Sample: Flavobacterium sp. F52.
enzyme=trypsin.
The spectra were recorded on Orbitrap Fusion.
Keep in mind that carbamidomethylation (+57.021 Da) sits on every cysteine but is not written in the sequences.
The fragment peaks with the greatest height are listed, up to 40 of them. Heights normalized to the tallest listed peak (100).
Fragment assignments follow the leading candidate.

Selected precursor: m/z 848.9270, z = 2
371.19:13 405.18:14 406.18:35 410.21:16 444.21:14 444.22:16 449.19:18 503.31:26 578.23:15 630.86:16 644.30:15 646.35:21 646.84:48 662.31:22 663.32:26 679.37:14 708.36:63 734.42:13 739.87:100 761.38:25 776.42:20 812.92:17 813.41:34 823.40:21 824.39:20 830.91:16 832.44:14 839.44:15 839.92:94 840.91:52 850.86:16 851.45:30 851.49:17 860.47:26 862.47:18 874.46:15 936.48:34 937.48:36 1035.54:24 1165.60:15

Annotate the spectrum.
708.36 [y5]; 823.40 [y6 +D]; 936.48 [y7 +L]; 1035.54 [y8 +V]; 646.84 [y10(2+) +KE]; 739.87 [y12(2+) +GE]; 813.41 [y13(2+) +F]; 405.18 [b4]; 662.31 [b6 +KE]; 761.38 [b7 +V]; 874.46 [b8 +L]; 644.30 [b6-18]; 839.92 [precursor-18(2+)]; 937.48 [y7 iso1]

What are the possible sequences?
AFGEKEVLDEFEKR
Match confidence: 99%
Runners-up: none close

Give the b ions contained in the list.
b4, b6, b7 and b8.

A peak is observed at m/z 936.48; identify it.
mz=936.48; ion=y7; description=the last 7 residues (LDEFEKR), charge 1+